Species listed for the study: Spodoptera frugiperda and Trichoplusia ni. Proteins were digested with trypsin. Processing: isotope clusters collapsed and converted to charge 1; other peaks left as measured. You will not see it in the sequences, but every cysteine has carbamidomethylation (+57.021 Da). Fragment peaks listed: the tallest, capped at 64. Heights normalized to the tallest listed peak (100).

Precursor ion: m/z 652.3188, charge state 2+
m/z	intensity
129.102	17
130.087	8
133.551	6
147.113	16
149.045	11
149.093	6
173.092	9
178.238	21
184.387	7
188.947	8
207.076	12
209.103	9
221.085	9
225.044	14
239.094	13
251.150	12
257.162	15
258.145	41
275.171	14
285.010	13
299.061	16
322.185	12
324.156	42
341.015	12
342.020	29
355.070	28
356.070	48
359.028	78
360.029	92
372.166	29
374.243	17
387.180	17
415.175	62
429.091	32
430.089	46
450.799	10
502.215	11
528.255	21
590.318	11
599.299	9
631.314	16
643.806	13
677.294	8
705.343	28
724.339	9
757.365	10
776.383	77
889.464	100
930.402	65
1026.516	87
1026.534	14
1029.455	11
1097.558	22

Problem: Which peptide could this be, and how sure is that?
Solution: (carb)-YAHLADTDVQK (90%)

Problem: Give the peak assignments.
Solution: 129.102 is y1-H2O, 130.087 is y1-NH3, 147.113 is y1, 207.076 is b1, 209.103 is internal AH, 251.150 is internal HL, 257.162 is y2-H2O, 258.145 is y2-NH3, 275.171 is y2, 322.185 is internal AHL, 374.243 is y3, 387.180 is a3, 415.175 is b3, 528.255 is b4, 590.318 is y5, 599.299 is b5, 643.806 is precursor-NH3²⁺, 705.343 is y6, 776.383 is y7, 889.464 is y8, 930.402 is b8, 1026.516 is y9, 1029.455 is b9, 1097.558 is y10

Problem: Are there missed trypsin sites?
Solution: Zero.

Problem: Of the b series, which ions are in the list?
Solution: b1, b3, b4, b5, b8 and b9.

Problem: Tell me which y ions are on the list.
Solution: y1, y2, y3, y5, y6, y7, y8, y9 and y10.

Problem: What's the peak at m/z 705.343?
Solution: The peak at m/z 705.343 is y6: the last 6 residues (DTDVQK), charge 1+.